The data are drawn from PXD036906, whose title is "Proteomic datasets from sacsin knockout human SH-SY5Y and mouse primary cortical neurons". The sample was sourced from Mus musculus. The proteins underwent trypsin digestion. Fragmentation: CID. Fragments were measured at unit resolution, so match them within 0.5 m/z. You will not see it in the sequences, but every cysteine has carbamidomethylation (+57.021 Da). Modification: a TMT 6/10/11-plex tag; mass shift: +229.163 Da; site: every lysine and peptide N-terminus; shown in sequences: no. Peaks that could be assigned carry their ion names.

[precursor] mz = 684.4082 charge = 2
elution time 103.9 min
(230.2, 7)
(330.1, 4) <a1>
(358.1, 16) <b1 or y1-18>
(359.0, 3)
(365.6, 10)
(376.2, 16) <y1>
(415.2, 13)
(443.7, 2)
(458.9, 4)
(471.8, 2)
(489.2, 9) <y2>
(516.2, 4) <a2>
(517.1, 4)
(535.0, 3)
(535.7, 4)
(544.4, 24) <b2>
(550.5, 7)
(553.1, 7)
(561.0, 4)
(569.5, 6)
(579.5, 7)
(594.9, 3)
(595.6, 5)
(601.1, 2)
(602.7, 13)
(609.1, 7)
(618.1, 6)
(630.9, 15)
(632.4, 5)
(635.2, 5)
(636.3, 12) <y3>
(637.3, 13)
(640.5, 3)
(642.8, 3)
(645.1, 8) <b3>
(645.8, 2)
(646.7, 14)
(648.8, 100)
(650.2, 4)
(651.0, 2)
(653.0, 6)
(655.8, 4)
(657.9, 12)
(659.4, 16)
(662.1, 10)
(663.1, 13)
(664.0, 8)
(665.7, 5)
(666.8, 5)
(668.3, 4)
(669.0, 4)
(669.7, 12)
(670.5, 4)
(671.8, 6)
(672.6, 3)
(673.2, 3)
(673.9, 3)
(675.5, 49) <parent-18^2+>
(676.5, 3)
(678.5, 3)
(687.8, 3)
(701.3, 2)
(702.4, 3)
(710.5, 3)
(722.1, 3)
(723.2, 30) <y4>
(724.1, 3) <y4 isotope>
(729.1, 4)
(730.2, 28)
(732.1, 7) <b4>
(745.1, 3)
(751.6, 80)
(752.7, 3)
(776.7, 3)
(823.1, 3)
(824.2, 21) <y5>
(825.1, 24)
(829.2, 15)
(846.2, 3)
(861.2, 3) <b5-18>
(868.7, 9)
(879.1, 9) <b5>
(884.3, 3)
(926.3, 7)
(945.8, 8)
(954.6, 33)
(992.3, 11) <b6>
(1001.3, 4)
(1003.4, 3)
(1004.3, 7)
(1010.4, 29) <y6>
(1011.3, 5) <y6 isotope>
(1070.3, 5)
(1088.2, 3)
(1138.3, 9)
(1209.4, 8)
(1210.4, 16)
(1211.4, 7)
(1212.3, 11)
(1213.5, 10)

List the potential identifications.
#1 QWTSFLK	0.95

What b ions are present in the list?
b2, b3, b4, b5 and b6.

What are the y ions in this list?
y1, y2, y3, y4, y5 and y6.